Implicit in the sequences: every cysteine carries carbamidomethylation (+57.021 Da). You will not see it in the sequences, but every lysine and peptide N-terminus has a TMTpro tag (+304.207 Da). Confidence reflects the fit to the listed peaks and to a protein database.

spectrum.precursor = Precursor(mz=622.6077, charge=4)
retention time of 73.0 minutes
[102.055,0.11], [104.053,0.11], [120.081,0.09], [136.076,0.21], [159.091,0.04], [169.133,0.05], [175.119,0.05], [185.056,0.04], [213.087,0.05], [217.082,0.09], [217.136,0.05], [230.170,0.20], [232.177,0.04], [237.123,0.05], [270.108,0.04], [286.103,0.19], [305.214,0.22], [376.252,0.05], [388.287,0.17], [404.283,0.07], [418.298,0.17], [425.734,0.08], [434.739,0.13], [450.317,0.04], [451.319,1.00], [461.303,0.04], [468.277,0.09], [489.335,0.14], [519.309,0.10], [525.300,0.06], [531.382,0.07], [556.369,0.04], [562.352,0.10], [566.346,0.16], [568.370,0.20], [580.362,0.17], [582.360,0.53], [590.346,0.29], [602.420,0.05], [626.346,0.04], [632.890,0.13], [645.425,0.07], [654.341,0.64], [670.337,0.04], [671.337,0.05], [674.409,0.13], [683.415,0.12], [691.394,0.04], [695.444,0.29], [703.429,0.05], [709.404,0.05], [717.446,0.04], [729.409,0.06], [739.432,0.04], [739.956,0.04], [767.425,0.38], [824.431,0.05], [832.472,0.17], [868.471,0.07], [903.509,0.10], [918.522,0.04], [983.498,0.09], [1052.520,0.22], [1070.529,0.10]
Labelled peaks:
102.055,imm E
305.214,tag ion
404.283,b1
451.319,y1
519.309,b2
562.352,a3
568.370,b5^2
580.362,y2
590.346,b3
632.890,b6^2
674.409,b7-18^2
683.415,b7^2
691.394,y3-18
703.429,b4
709.404,y3
739.956,b8^2
824.431,y4
Possible identities:
#1 VDAIKETLANDEEK (confidence 99%)
PTMs: only the fixed ones; Formula: C90[13C]21H186N20[15N]6O36; Monoisotopic mass: 2486.4050 Da; Share of listed intensity explained: 34%; Bond coverage: 12 of 13; Precursor neutral mass: 2486.402 Da; Order not shown by the fragments: A9-N10
Probable co-eluting peptide: YGEITDSVIMK, 3+, precursor 622.02. Ions: b2 525.300, y2 582.360, b3 654.341, y3 695.444, b4 767.425, b5 868.471, b6 983.498, b7 1070.529

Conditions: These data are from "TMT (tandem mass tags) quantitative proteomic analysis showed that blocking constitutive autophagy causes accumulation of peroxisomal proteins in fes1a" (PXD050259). Sample origin: Arabidopsis thaliana. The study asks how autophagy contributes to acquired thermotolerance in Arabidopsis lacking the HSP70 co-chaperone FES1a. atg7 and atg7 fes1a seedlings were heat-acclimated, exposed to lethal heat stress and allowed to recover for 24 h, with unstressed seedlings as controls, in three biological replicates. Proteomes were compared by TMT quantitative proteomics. enzyme=trypsin. Instrument and fragmentation method: Q Exactive HF, HCD.